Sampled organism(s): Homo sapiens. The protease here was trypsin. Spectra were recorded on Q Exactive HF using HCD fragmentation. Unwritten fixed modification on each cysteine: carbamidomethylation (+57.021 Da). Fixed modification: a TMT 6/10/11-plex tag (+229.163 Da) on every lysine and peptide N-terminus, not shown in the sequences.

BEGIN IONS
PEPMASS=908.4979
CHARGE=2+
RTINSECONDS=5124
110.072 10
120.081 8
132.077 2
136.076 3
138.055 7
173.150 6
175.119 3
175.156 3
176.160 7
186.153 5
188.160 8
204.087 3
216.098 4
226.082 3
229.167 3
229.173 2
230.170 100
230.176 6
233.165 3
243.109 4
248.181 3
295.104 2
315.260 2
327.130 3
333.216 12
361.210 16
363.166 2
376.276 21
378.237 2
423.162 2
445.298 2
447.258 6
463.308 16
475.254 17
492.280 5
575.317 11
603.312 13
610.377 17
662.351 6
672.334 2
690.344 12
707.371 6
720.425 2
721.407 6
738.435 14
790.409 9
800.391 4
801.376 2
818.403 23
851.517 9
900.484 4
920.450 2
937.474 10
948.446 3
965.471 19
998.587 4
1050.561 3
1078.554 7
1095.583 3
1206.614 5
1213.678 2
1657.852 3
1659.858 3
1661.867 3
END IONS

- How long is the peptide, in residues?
  Length: 11 residues.

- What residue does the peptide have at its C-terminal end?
  K (lysine).

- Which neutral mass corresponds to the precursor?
  Multiplying (m/z − 1.00728) by 2 gives a neutral mass of 1814.981 Da.

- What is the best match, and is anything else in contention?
  MNQSQFIQFSK 0.99

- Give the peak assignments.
  whole tag at 230.170, b(5) at 818.403, y(1) at 376.276, b(6) at 965.471, y(3) at 610.377, b(2) at 475.254, b(1) at 361.210, y(2) at 463.308, y(4) at 738.435, b(3) at 603.312, a(1) at 333.216, b(4) at 690.344, a(3) at 575.317, a(6) at 937.474, y(5) at 851.517, a(5) at 790.409, imm(F) at 120.081, b(7) at 1078.554, y(4)-NH3 at 721.407, a(2) at 447.258, a(4) at 662.351, b(8) at 1206.614, y(6) at 998.587, b(5)-H2O at 800.391, internal NQ at 243.109, internal QS at 216.098, b(6)-NH3 at 948.446, a(7) at 1050.561, b(4)-H2O at 672.334, y(4)-H2O at 720.425, internal SQF at 363.166, b(5)-NH3 at 801.376, y(8) at 1213.678, y(2)-H2O at 445.298

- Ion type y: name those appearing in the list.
  y1, y2, y3, y4, y5, y6 and y8.

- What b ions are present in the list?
  b1, b2, b3, b4, b5, b6, b7 and b8.

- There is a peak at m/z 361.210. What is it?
  The ion observed at m/z 361.210 is b(1). It represents the first residue (M), charge 1+.